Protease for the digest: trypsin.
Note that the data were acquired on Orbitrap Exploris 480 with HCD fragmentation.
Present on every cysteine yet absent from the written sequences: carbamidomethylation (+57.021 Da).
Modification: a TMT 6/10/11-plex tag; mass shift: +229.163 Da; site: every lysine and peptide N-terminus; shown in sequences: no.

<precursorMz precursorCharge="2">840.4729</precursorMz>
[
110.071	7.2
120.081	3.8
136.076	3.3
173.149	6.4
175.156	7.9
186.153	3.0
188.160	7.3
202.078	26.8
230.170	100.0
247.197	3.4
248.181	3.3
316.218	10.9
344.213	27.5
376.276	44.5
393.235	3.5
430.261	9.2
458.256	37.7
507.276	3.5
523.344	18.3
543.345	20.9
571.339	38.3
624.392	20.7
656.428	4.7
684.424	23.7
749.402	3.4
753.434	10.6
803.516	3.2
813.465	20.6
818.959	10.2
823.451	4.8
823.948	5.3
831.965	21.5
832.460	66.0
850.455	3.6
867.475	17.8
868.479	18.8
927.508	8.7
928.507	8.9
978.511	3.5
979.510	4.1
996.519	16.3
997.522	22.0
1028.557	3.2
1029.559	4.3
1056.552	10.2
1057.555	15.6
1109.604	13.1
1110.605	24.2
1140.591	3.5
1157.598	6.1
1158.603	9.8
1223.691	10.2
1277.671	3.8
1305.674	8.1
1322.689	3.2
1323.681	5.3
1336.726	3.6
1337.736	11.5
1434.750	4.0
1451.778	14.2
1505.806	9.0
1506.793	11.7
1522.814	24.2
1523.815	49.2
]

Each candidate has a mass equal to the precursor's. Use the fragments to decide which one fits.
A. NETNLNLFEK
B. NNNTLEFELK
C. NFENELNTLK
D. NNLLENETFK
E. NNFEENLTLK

Candidate D, NNLLENETFK. Ion matches (b and y): 4 for A, 4 for B, 3 for C, 16 for D and 4 for E.

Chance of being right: 99%
Ion assignments: 376.28 y1, 523.34 y2, 624.39 y3, 753.43 y4, 867.48 y5, 996.52 y6, 1109.60 y7, 1336.73 y9, 344.21 b1, 458.26 b2, 571.34 b3, 684.42 b4, 813.47 b5, 927.51 b6, 1056.55 b7, 1157.60 b8, 850.46 y5-NH3, 978.51 y6-H2O, 316.22 a1, 430.26 a2, 543.35 a3, 656.43 a4, 1028.56 a7, 831.97 precursor-NH3++, 120.08 immonium F, 230.17 cleaved tag, 868.48 y5 13C, 928.51 b6 13C, 979.51 y6-H2O 13C